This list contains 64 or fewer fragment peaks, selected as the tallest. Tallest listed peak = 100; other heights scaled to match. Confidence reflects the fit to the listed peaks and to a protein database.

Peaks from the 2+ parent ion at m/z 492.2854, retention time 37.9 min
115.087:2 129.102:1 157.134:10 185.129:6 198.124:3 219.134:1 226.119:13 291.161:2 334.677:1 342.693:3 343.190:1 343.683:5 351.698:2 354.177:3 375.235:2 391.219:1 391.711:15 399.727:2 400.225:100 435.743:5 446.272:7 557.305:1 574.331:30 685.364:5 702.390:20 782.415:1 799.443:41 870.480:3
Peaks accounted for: y2 at 219.134; y3 at 375.235; y4 at 446.272; y5 at 574.331; y6 at 702.390; y6++ at 351.698; y7 at 799.443; y7++ at 400.225; y8 at 870.480; y8++ at 435.743; b2 at 185.129; y5-NH3 at 557.305; y6-NH3 at 685.364; y6-H2O++ at 342.693; y7-NH3 at 782.415; y7-H2O++ at 391.219; y7-NH3++ at 391.711; a2 at 157.134; int PQ-CO at 198.124; int PQ at 226.119; int PQQ at 354.177
Best hit: LAPQQARSL
Confidence: near certain, 99%
Mods: none; Monoisotopic mass: 982.5560 Da; Matched intensity: 95%; Source protein: Prothrombin (F2, P00734); Protein positions: 29-37; Neutral mass: 982.556 Da

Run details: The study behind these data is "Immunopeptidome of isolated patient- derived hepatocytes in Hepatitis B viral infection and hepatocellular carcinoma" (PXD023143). Species: Homo sapiens. Recorded for this sample: extract: HLA-I bound peptides (immunoprecipitation). Digestion: none; peptides measured without protease treatment. How were the spectra acquired? On Orbitrap Fusion Lumos, using HCD.